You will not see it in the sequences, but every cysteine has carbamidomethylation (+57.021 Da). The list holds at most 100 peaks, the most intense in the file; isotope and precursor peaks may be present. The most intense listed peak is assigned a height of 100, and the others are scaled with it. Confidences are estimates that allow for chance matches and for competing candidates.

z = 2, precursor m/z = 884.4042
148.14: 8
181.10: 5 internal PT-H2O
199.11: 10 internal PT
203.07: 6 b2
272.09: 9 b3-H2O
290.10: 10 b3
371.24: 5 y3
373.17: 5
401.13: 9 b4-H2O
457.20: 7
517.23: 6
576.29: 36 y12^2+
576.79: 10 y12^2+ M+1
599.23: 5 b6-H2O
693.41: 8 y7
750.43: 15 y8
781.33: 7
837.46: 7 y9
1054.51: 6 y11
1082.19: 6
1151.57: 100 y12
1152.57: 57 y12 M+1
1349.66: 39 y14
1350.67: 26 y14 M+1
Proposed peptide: SDSEPTPGCSGPGPAPVR
Assignment confidence: high, 99%
Modifications: only the fixed ones
Calculated monoisotopic mass: 1766.7894 Da
Precursor mass error: +2.5 ppm
Backbone bonds with an ion: 9 of 17
From protein: tRNA-splicing endonuclease subunit Sen15 (Tsen15, Q8R3W5)
Taxon: Mus musculus
Precursor neutral mass: 1766.794 Da

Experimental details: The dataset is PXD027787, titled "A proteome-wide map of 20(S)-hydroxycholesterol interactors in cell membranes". The sample was prepared from Mus musculus. Experimental condition: strain: NIH3T3; material: cell lysate; extract: biotinylated 20(S)-hydroxycholesterol probe pulldown. Digestion of the proteins employed trypsin. For these spectra the fragmentation method was HCD.